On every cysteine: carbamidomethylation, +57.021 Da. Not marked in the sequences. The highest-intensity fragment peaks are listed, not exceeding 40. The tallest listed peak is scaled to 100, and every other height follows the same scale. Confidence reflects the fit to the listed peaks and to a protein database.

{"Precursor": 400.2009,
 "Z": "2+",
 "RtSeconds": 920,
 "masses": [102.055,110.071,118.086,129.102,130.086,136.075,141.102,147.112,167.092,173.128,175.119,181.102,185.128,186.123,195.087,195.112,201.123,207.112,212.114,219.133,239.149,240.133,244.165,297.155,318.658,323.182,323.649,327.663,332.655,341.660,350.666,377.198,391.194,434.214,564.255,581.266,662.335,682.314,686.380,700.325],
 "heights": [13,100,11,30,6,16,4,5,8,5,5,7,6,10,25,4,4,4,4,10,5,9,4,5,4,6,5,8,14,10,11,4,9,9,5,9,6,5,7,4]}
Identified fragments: 118.09 is y1 | 219.13 is y2 | 662.34 is y6 | 195.09 is b2 | 323.18 is b3 | 581.27 is b5 | 682.31 is b6 | 341.66 is b6^2+ | 201.12 is y2-H2O | 434.21 is b4-H2O | 332.66 is b6-H2O^2+ | 167.09 is a2 | 391.19 is prec-H2O^2+ | 186.12 is internal GK | 102.06 is immonium E | 110.07 is immonium H
Suggested sequence: HGKEETV (0.98)
Modifications: none
Elemental formula: C33H54N10O13
Calculated monoisotopic mass: 798.3872 Da
Mass error: +0.1 ppm
Bond coverage: 5 of 6
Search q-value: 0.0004

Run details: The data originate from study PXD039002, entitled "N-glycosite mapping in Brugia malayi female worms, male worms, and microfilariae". The analysed material came from Brugia malayi. Experimental condition: material: microfilariae; time: microfilariae; treatment: PNGase F deglycosylation in 18O water; extract: total tryptic peptides (no enrichment). The proteins underwent trypsin digestion. Instrument: Q Exactive (fragmentation by HCD).